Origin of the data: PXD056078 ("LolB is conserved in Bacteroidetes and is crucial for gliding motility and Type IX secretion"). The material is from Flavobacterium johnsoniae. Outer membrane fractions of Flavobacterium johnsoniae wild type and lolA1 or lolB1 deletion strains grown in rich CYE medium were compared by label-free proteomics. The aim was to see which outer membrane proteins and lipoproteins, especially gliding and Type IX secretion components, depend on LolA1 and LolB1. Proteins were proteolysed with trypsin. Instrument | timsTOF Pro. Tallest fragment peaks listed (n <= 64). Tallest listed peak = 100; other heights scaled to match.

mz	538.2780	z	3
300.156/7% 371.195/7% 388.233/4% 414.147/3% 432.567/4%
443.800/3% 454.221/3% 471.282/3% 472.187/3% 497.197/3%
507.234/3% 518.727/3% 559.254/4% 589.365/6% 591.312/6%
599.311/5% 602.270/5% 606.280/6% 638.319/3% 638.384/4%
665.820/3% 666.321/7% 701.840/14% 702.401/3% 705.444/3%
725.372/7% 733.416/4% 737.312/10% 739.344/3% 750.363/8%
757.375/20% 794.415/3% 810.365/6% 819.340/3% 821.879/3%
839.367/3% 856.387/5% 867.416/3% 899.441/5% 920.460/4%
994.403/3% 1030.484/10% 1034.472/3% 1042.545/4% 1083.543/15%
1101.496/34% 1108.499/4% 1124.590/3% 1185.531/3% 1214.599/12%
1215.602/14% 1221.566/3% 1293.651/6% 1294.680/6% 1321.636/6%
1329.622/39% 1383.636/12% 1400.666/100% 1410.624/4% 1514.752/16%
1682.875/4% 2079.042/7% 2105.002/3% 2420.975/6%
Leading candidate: VLADLAMNH(+57.02)PEAFK - 75%; else anything else - 25%
Observed mass: 1611.812 Da
Peak labels:
m/z 300.156: int LAD
m/z 371.195: int ADLA
m/z 507.234: y8-NH3²⁺
m/z 591.312: y5
m/z 757.375: y13²⁺
m/z 899.441: y7
m/z 1030.484: y8
m/z 1101.496: y9
m/z 1214.599: y10
m/z 1215.602: y10 13C
m/z 1329.622: y11
m/z 1383.636: y12-NH3
m/z 1400.666: y12